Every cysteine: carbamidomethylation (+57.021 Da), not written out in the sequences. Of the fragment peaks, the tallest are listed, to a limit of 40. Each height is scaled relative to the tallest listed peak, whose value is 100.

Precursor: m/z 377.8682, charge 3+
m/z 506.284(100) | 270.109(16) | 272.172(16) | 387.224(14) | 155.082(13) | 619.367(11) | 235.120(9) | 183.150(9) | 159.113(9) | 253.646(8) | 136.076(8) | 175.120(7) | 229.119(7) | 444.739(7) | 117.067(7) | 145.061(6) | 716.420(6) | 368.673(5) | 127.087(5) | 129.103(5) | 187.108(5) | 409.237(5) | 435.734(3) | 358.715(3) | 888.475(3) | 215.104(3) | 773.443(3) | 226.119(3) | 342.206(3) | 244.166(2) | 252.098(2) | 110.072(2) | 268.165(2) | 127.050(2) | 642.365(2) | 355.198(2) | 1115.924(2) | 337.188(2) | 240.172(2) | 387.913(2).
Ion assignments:
- y1 +R, 175.120
- y2 +P, 272.172
- y3 +H, 409.237
- y4 +P, 506.284
- y4^2, 253.646
- y5 +L, 619.367
- y6 +P, 716.420
- y6^2, 358.715
- y7 +G, 773.443
- y7^2, 387.224
- y8 +D, 888.475
- y8^2, 444.739
- b2 +GS, 145.061
- y8-H2O^2, 435.734
- b2-H2O, 127.050
- b3-H2O, 226.119
- a2, 117.067
- internal-GP-CO, 127.087
- internal-GP, 155.082
- internal-SV-CO, 159.113
- internal-SV, 187.108
- internal-VD, 215.104
- internal-PH, 235.120
- internal-GPL, 268.165
- internal-DGP, 270.109
- imm. H, 110.072
Candidates, best first:
* GSVDGPLPHPR [99%]
PTMs: none; Theoretical neutral mass: 1130.5833 Da; Cleavages seen: 9 of 10; Protein's organism: Homo sapiens; Precursor neutral mass: 1130.583 Da

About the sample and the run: This sample is of Homo sapiens origin. Fragmentation was done with HCD.